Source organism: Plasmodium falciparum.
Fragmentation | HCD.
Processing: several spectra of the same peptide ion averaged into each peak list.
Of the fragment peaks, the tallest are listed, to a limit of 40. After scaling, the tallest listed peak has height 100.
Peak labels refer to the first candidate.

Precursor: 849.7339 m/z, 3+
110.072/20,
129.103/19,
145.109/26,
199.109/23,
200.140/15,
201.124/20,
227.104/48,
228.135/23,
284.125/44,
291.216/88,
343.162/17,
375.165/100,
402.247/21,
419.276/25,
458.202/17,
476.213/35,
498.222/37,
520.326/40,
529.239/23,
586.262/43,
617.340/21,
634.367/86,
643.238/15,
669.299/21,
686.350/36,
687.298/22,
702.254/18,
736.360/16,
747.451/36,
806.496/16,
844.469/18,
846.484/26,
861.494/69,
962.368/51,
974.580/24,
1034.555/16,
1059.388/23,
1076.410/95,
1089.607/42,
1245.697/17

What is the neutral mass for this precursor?
A neutral mass of 2546.180 Da follows from (m/z − 1.00728) × 3.

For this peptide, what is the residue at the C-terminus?
Lysine [K].

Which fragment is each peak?
y1 = 291.216, y2 = 419.276, y3 = 520.326, y4 = 634.367, y5 = 747.451, y6 = 861.494, y7 = 974.580, y8 = 1089.607, y10 = 1245.697, b2 = 375.165, b4 = 586.262, b7 = 962.368, b8 = 1076.410, y2-NH3 = 402.247, y4-NH3 = 617.340, y6-NH3 = 844.469, b5-H2O = 669.299, b8-NH3 = 1059.388, int(PE-CO) = 199.109, int(IN-CO) = 200.140, int(PE) = 227.104, int(IN) = 228.135, int(PEG) = 284.125, int(DIN) = 343.162, int(PEGVD) = 498.222, int(PNTC[+57.0215]DN) = 702.254, tag ion = 145.109

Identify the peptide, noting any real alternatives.
- [+144.1021]-DDPNTC[+57.0215]DNPEGVDININTQK[+144.1021] [0.99]

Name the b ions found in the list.
b2, b4, b7 and b8.